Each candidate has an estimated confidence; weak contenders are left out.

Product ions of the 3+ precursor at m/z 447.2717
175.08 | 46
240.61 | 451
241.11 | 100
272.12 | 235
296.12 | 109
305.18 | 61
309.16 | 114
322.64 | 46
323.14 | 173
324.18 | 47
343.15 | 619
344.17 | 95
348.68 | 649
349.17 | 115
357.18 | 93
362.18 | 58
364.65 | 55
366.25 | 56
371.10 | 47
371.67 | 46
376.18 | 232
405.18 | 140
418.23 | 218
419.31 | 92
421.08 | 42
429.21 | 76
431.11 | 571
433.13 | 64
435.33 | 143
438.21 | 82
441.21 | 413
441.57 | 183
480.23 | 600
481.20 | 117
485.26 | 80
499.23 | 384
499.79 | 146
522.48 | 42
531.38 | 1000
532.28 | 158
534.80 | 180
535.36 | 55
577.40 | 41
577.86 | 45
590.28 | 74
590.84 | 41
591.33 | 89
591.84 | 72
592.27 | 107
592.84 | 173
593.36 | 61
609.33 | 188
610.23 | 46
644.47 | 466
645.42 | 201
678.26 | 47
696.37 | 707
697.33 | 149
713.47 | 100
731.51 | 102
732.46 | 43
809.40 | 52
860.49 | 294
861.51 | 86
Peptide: [TMTpro]-LLISEHAPR
ID confidence: 99%
Matched intensity: 76%
Bond coverage: 8 of 8
Source protein: Putative DNA-binding protein (KY5_4436, A0A291QD93)
Protein's organism: Streptomyces formicae
Order taken from the database: none
What each peak is: 175.08 = y1, 240.61 = y4²⁺, 272.12 = y2, 296.12 = y5-H2O²⁺, 305.18 = y5²⁺, 343.15 = y3, 348.68 = y6²⁺, 357.18 = b4-H2O²⁺, 366.25 = b4²⁺, 405.18 = y7²⁺, 418.23 = b1, 431.11 = b5²⁺, 441.21 = precursor-H2O³⁺, 480.23 = y4, 481.20 = y4 13C, 499.23 = b6²⁺, 531.38 = b2, 532.28 = b2 13C, 534.80 = b7²⁺, 592.27 = y5-NH3, 609.33 = y5, 610.23 = y5 13C, 644.47 = b3, 645.42 = b3 13C, 678.26 = y6-H2O, 696.37 = y6, 697.33 = y6 13C, 713.47 = b4-H2O, 731.51 = b4, 732.46 = b4 13C, 809.40 = y7, 860.49 = b5, 861.51 = b5 13C

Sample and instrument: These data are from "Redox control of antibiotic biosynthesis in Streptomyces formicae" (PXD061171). The analysed material came from Streptomyces formicae. Recorded for this sample: material: whole-cell biomass; medium: SFM agar; time: 5 days growth. For digestion, trypsin was used. Peptides were fragmented with CID and the spectra were recorded on Orbitrap Eclipse. Fragments were measured at unit resolution, so match them within 0.5 m/z.